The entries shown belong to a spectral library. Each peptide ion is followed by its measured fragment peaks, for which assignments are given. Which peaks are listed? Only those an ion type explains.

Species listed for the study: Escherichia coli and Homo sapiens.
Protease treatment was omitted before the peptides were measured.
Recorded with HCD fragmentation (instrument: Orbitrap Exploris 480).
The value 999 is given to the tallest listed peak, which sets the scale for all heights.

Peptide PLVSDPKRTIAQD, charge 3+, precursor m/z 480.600
134.04 | 215 (y1); 183.15 | 958 (a2); 185.16 | 174 (int. LV-CO); 200.10 | 110 (int. AQ)
211.14 | 999 (b2); 213.16 | 137 (int. LV); 226.16 | 52 (int. PK); 244.09 | 154 (y2-H2O)
245.08 | 219 (y2-NH3); 262.10 | 124 (y2); 310.21 | 247 (b3); 316.11 | 89 (y3-NH3)
415.22 | 75 (int. LVSD); 455.76 | 60 (y8-H2O²⁺); 456.25 | 729 (y8-NH3²⁺); 464.76 | 958 (y8²⁺)
494.26 | 181 (b5-H2O); 512.27 | 612 (b5); 565.79 | 72 (y10²⁺); 596.39 | 150 (int. PKRTI)
606.81 | 63 (y11-NH3²⁺); 615.33 | 201 (y11²⁺); 663.36 | 78 (y12-NH3²⁺); 667.43 | 341 (int. PKRTIA)
671.87 | 183 (y12²⁺); 686.34 | 72 (y6-NH3); 703.37 | 99 (y6); 814.44 | 86 (y7-NH3)
831.47 | 107 (y7); 928.53 | 95 (y8); 1130.58 | 55 (y10)
Assignment confidence: firm, 99%

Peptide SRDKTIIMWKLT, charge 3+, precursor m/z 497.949
120.07 | 567 (y1); 159.09 | 816 (immonium W); 215.14 | 544 (y2-H2O); 233.15 | 469 (y2)
294.66 | 305 (b5²⁺); 342.19 | 360 (b6-H2O²⁺); 351.20 | 330 (b6²⁺); 361.25 | 621 (y3)
428.27 | 276 (int. WKL); 487.26 | 908 (b4); 544.29 | 338 (int. IIMW); 547.33 | 550 (y4)
559.31 | 999 (int. IMWK); 570.30 | 575 (b5-H2O); 588.31 | 653 (b5); 630.35 | 338 (b10²⁺)
673.40 | 711 (a6); 678.37 | 614 (y5); 701.39 | 878 (b6); 791.45 | 369 (y6)
814.48 | 321 (b7); 945.52 | 466 (b8)
Assignment confidence: firm, 99%

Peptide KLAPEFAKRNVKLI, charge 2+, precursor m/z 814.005
120.08 | 38 (immonium F); 224.18 | 49 (b2-H2O); 227.10 | 43 (int. PE); 242.19 | 56 (b2)
285.23 | 64 (a3); 295.21 | 108 (b3-H2O); 313.22 | 259 (b3); 373.28 | 94 (y3)
539.32 | 43 (b5); 627.87 | 196 (b11²⁺); 657.90 | 300 (y11²⁺); 684.41 | 61 (y12-H2O²⁺)
684.91 | 68 (y12-NH3²⁺); 691.92 | 438 (b12²⁺); 693.42 | 485 (y12²⁺); 739.46 | 155 (b13-H2O²⁺)
739.95 | 170 (b13-NH3²⁺); 742.50 | 61 (y6); 748.46 | 382 (b13²⁺); 941.63 | 80 (y8)
1088.70 | 109 (y9); 1217.75 | 61 (y10); 1226.74 | 47 (a11); 1254.73 | 101 (b11)
1297.77 | 50 (y11-NH3); 1314.79 | 999 (y11); 1385.83 | 223 (y12); 1498.91 | 81 (y13)
Assignment confidence: firm, 99%

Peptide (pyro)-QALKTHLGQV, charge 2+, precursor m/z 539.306
110.07 | 598 (immonium H); 118.09 | 149 (y1); 171.11 | 106 (int. LG); 186.09 | 627 (int. GQ)
228.13 | 369 (y2-H2O); 229.12 | 501 (y2-NH3); 239.11 | 158 (int. TH); 242.19 | 140 (int. LK)
246.15 | 147 (y2); 286.14 | 315 (y3-NH3); 299.17 | 161 (int. LGQ); 303.17 | 158 (y3)
331.68 | 140 (b6²⁺); 352.20 | 174 (int. THL); 416.25 | 105 (y4); 416.74 | 217 (b8²⁺)
480.77 | 581 (b9²⁺); 525.30 | 179 (b5); 530.30 | 168 (p-H2O²⁺); 530.79 | 421 (p-NH3²⁺)
553.31 | 129 (y5); 634.37 | 269 (a6); 644.35 | 170 (b6-H2O); 654.36 | 333 (y6)
662.36 | 999 (b6); 747.45 | 328 (a7); 757.44 | 136 (b7-H2O); 775.45 | 722 (b7)
804.47 | 114 (a8); 832.47 | 546 (b8); 960.53 | 197 (b9)
Assignment confidence: firm, 99%

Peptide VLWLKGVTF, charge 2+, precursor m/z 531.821
120.08 | 237 (immonium F); 159.09 | 408 (immonium W); 166.09 | 343 (y1); 185.16 | 999 (a2)
201.12 | 22 (int. VT); 213.16 | 256 (b2); 242.19 | 71 (int. LK); 249.12 | 30 (y2-H2O)
258.14 | 27 (int. GVT); 267.13 | 164 (y2); 272.18 | 149 (int. LW-CO); 285.19 | 62 (int. KGV)
300.17 | 172 (int. LW); 386.24 | 70 (int. KGVT); 398.28 | 49 (int. LKGV); 399.24 | 87 (b3)
413.25 | 20 (int. LWL); 417.23 | 83 (y7-NH3²⁺); 428.27 | 47 (int. WLK); 485.29 | 94 (int. WLKG)
512.33 | 25 (b4); 551.32 | 374 (y5); 646.39 | 20 (y6-H2O); 664.40 | 294 (y6)
697.44 | 97 (b6); 796.51 | 52 (b7); 832.47 | 52 (y7-H2O); 850.48 | 533 (y7)
897.55 | 23 (b8); 963.57 | 73 (y8)
Assignment confidence: firm, 99%